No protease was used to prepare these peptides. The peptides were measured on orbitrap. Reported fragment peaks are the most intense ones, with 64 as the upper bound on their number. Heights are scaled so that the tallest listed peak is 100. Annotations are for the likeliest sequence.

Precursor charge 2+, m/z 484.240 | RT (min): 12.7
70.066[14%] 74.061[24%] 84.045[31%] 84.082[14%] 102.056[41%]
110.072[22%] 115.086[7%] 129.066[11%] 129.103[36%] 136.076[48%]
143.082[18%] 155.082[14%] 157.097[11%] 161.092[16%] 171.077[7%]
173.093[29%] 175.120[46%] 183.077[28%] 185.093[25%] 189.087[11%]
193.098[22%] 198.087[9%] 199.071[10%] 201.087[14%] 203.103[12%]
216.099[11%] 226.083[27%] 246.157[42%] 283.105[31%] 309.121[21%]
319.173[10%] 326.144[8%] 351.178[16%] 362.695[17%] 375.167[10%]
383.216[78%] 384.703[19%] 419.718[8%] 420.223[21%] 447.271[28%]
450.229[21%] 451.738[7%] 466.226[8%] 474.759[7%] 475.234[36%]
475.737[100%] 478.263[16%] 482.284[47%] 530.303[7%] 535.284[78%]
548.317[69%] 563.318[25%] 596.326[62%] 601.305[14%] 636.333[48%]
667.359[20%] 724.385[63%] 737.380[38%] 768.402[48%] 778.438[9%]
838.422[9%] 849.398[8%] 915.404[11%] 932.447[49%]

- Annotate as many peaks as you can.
  383.216: y3, 724.385: y7, 596.326: y5, 482.284: y4, 175.120: y1, 246.157: y2, 102.056: a1, 475.234: precursor-H2O++, 84.045: imm(E-H2O), 283.105: b3-H2O, 226.083: b2-H2O, 110.072: imm(H), 667.359: y6, 362.695: y7++, 351.178: internal NVH, 216.099: a2, 838.422: y8, 419.718: y8++

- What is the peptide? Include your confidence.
  ENGANVHAR
Confidence: 99%
Competing matches: nothing close

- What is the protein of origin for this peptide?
  Transient receptor potential cation channel subfamily V member 2 (TRPV2, Q9Y5S1), residues 184 to 192.

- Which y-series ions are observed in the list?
  y1, y2, y3, y4, y5, y6, y7 and y8.

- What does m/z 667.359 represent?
  m/z 667.359 corresponds to y6, i.e. the last 6 residues (ANVHAR), charge 1+.